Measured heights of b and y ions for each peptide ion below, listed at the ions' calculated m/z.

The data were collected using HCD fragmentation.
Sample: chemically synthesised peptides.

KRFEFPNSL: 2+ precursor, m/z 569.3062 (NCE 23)
<pre>
132.102:55 = y1
219.134:313 = y2
285.203:40 = b2
333.177:23 = y3
354.695:30 = b5^2
403.221:116 = b6^2
430.230:589 = y4
460.243:582 = b7^2
503.759:999 = b8^2
577.298:160 = y5
708.383:788 = b5
805.436:70 = b6
919.478:340 = b7
1006.510:41 = b8
1009.510:56 = y8
</pre>

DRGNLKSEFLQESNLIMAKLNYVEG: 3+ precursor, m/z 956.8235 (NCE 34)
<pre>
205.082:169 = y2
272.135:130 = b2
304.150:172 = y3
386.209:67 = b7^2
443.200:241 = b4
450.730:100 = b8^2
524.265:210 = b9^2
556.284:792 = b5
580.807:210 = b10^2
644.836:289 = b11^2
684.379:736 = b6
709.357:312 = b12^2
752.873:242 = b13^2
771.411:137 = b7
809.895:995 = b14^2
822.436:342 = y7
866.437:999 = b15^2
893.473:334 = y8
900.453:476 = b8
922.979:373 = b16^2
988.499:173 = b17^2
1024.017:145 = b18^2
1024.513:574 = y9
1047.522:239 = b9
1137.597:246 = y10
1144.607:149 = b20^2
1160.606:300 = b10
1201.628:75 = b21^2
1250.681:69 = y11
1288.664:144 = b11
1417.707:72 = b12
</pre>

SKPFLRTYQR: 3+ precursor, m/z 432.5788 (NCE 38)
<pre>
157.097:75 = b3^2
175.119:361 = y1
216.134:73 = b2
418.741:85 = y6^2
466.241:39 = y3
492.275:227 = y7^2
540.801:999 = y8^2
567.289:92 = y4
</pre>

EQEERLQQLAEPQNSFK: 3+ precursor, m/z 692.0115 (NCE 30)
<pre>
147.113:50 = y1
258.108:65 = b2
294.181:54 = y2
360.687:162 = y6^2
381.213:50 = y3
457.222:51 = b7^2
495.256:147 = y4
521.252:146 = b8^2
577.794:26 = b9^2
623.315:62 = y5
672.295:27 = b5
720.367:999 = y6
785.379:66 = b6
844.442:71 = y14^2
849.410:227 = y7
908.963:279 = y15^2
913.437:106 = b7
920.447:513 = y8
964.461:15 = b16^2
1033.531:135 = y9
1041.496:115 = b8
1154.580:17 = b9
1161.590:44 = y10
1354.660:25 = b11
</pre>

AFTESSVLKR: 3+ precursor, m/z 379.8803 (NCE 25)
<pre>
175.119:91 = y1
208.653:15 = y3^2
219.113:211 = b2
258.187:14 = y4^2
301.703:24 = y5^2
303.214:60 = y2
320.160:10 = b3
345.219:214 = y6^2
409.740:149 = y7^2
416.298:142 = y3
449.203:4 = b4
460.264:999 = y8^2
515.366:72 = y4
533.798:138 = y9^2
602.398:129 = y5
689.430:639 = y6
818.473:101 = y7
919.521:17 = y8
</pre>

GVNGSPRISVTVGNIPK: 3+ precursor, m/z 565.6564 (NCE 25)
<pre>
147.113:35 = y1
157.097:103 = b2
244.166:79 = y2
271.140:38 = b3
314.195:12 = y6^2
328.162:9 = b4
364.719:21 = y7^2
415.194:9 = b5
484.270:8 = b10^2
528.314:75 = y5
627.382:52 = y6
640.888:205 = y12^2
669.860:9 = b14^2
684.404:91 = y13^2
712.915:273 = y14^2
726.402:11 = b15^2
728.430:65 = y7
769.936:999 = y15^2
967.532:9 = b10
1068.580:10 = b11
</pre>

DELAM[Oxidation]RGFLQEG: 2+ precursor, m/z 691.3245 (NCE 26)
<pre>
205.082:247 = y2
245.077:758 = b2
333.140:432 = y3
358.161:201 = b3
395.182:57 = b7^2
429.198:165 = b4
446.225:140 = y4
468.716:190 = b8^2
477.229:537 = y8^2
525.258:332 = b9^2
589.287:502 = b10^2
650.314:95 = y6
653.808:421 = b11^2
732.334:90 = b6
789.356:142 = b7
806.416:163 = y7
936.424:696 = b8
953.451:227 = y8
1024.488:339 = y9
1049.508:999 = b9
1137.572:104 = y10
1177.567:446 = b10
</pre>

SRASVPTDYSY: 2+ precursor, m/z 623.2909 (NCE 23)
<pre>
182.081:387 = y1
244.140:12 = b2
269.113:732 = y2
299.669:12 = b6^2
350.193:9 = b7^2
402.210:24 = b4
407.706:164 = b8^2
432.177:84 = y3
489.238:286 = b9^2
501.278:999 = b5
532.754:453 = b10^2
547.203:17 = y4
598.331:25 = b6
648.251:11 = y5
699.378:131 = b7
745.304:614 = y6
814.405:721 = b8
844.372:17 = y7
977.469:804 = b9
1002.441:9 = y9
1064.501:347 = b10
</pre>

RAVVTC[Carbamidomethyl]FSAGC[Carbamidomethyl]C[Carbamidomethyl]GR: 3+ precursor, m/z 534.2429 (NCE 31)
<pre>
175.119:200 = y1
232.140:53 = y2
264.169:40 = b5^2
276.604:36 = y4^2
305.115:65 = y5^2
327.214:69 = b3
340.634:50 = y6^2
344.184:18 = b6^2
384.150:25 = y7^2
392.171:140 = y3
417.718:22 = b7^2
426.282:264 = b4
525.263:193 = b10^2
527.330:247 = b5
552.202:160 = y4
609.223:999 = y5
680.260:621 = y6
687.361:659 = b6
767.292:730 = y7
834.429:137 = b7
914.361:196 = y8
921.461:110 = b8
992.498:18 = b9
1049.520:27 = b10
1074.391:32 = y9
</pre>

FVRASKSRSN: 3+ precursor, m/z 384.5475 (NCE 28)
<pre>
133.061:189 = y1
202.126:49 = b3^2
247.144:47 = b2
296.164:38 = y5^2
345.208:63 = b6^2
376.194:46 = y3
403.245:67 = b3
453.249:465 = y8^2
463.226:710 = y4
474.282:71 = b4
502.783:999 = y9^2
561.314:196 = b5
591.321:109 = y5
689.409:41 = b6
</pre>